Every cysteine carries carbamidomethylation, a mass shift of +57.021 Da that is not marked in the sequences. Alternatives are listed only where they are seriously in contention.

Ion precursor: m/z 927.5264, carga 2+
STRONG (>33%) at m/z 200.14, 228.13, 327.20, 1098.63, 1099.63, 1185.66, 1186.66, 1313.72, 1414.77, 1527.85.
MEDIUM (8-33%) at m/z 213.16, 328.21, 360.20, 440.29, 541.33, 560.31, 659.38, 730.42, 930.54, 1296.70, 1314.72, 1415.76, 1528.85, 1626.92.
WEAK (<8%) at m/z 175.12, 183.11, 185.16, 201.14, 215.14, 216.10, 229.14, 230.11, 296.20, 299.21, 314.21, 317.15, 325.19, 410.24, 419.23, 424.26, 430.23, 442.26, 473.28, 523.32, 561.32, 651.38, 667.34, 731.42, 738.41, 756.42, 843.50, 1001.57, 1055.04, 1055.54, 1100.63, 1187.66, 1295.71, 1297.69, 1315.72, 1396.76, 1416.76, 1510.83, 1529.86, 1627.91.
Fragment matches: no ion series assigned
Sequence: unknown

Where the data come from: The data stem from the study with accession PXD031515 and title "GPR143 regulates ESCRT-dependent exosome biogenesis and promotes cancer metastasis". The sample under study is from Homo sapiens. These spectra were measured on Q Exactive. Fragment tolerance: 0.5 m/z.